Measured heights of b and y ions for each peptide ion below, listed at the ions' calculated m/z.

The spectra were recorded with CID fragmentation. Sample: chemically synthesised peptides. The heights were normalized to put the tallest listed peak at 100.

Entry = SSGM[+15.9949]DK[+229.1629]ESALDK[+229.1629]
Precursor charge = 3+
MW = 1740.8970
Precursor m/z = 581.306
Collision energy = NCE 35
491.30[100] y2
604.39[89] y3
569.77[75] b9++
376.28[43] y1
675.42[43] y4
762.46[39] y5
626.31[36] b10++
534.25[29] b8++
490.73[20] b7++
683.82[20] b11++
682.40[17] y8++
624.88[15] y7++
784.42[13] y10++
426.21[8] b6++
494.16[8] b5
891.50[8] y6
755.91[5] y9++
379.13[3] b4
381.73[3] y5++
175.07[2] b2
446.25[2] y6++
851.41[2] b6
980.46[2] b7
232.09[1] b3
302.70[1] y3++

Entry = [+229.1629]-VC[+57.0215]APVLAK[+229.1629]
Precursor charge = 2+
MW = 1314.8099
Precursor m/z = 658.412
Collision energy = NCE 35
756.52[100] y5
560.31[71] b3
987.59[52] y7
489.27[37] b2
447.31[28] y2
329.24[24] b1
376.28[23] y1
827.56[22] y6
869.51[18] b6
940.55[17] b7
330.24[4] y4++
378.76[1] y5++

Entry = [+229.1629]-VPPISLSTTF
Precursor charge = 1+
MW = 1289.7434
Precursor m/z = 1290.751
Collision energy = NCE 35
962.52[100] y9
1125.67[12] b9
1024.62[7] b8
836.54[6] b6
923.58[6] b7
636.43[5] b4
723.46[4] b5
865.47[1] y8

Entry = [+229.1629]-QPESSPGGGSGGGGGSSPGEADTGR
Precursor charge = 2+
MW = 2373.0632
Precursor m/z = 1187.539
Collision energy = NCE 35
1616.69[100] y20
1008.93[82] y24++
802.37[65] y8
1170.56[33] b11
1790.75[26] y22
1261.54[25] y15
519.25[24] y5
1405.59[24] y17
1090.48[21] y12
358.23[20] b1
1572.71[20] b17
671.36[18] b4
758.39[18] b5
333.19[17] y3
1341.62[17] b14
808.85[16] y20++
852.36[16] y21++
895.88[15] y22++
1519.64[15] y19
1147.50[13] y13
1462.62[12] y18
889.40[10] y9
1227.58[10] b12
1855.83[10] b20
969.48[9] b8
648.29[8] y6
976.43[8] y10
1113.54[8] b10
1348.57[6] y16
1703.72[6] y21
455.28[5] b2
1033.45[5] y11
1284.60[5] b13
1398.64[5] b15
760.32[3] y19++

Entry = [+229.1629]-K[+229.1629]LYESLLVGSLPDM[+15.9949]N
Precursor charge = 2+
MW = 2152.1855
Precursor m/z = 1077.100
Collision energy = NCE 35
1404.89[100] b8
492.18[72] y4
1305.82[48] b7
1662.02[45] b11
937.56[42] b13++
653.41[38] b7++
774.97[31] b10++
702.95[26] b8++
1192.73[22] b6
1548.94[22] b10
731.46[21] b9++
992.62[15] b4
1461.91[15] b9
749.31[13] y7
605.26[11] y5
831.52[11] b11++
848.38[9] y8
1011.07[8] b14++
587.43[7] b1
863.58[5] b3
961.47[5] y9
700.51[4] b2
1079.65[4] b5
395.12[2] y3
880.04[2] b12++
692.29[1] y6
1161.58[1] y11

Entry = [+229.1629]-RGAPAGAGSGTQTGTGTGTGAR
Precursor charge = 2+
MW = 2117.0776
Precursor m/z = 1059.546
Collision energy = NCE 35
1604.76[100] y19
1732.82[99] y21
972.49[91] b21++
1006.49[75] y11
1943.97[49] b21
1011.55[48] b10
514.33[46] b3
386.27[42] b1
936.97[36] b20++
1308.61[35] y15
1436.67[35] y17
777.38[28] y9
1240.66[27] b12
1675.80[27] y20
1714.87[25] b18
682.42[23] b5
878.43[23] y10
1499.78[23] b15
810.48[22] b7
619.32[21] y7
867.50[21] b8
954.53[21] b9
1341.71[21] b13
699.87[18] b14++
1164.56[18] y13
857.94[17] b18++
1112.60[15] b11
1379.65[15] y16
1657.85[14] b17
443.29[13] b2
908.46[13] b19++
1251.59[13] y14
1556.80[13] b16
461.25[12] y5
739.44[12] b6
562.29[11] y6
802.88[11] y19++
829.43[11] b17++
1398.73[11] b14
1507.71[11] y18
654.81[10] y15++
720.36[10] y8
1815.91[9] b19
1107.54[8] y12
404.23[5] y4
620.83[5] b12++
556.80[4] b11++
778.90[4] b16++
611.38[2] b4
690.33[2] y16++
754.36[2] y18++
1872.94[2] b20
554.27[1] y12++

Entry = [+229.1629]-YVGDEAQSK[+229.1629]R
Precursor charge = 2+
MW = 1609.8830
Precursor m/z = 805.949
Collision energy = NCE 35
664.35[100] b4
947.55[77] y6
1119.60[31] y8
718.89[24] b9++
818.50[24] y5
1218.66[23] y9
393.23[20] b1
474.28[18] y6++
793.39[18] b5
492.30[16] b2
747.47[13] y4
1436.78[12] b9
532.38[6] y2
1062.57[6] y7
560.30[5] y8++
619.41[5] y3
864.43[5] b6
609.84[4] y9++
992.49[4] b7
409.76[3] y5++
549.32[3] b3
1079.52[2] b8

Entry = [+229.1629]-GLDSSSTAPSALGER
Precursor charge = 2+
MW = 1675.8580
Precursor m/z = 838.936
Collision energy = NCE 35
1162.57[100] y12
515.30[93] b3
948.48[33] b8
729.39[27] y7
1502.75[13] b14
800.43[11] y8
988.51[11] y10
1277.60[11] y13
877.45[10] b7
1075.54[10] y11
400.28[8] b2
901.47[8] y9
1316.69[8] b12
602.33[7] b4
689.37[7] b5
776.40[6] b6
1203.61[6] b11
287.19[5] b1
1132.57[5] b10
474.27[3] y4
545.30[3] y5
1390.68[3] y14
361.18[2] y3
632.34[2] y6
1373.71[2] b13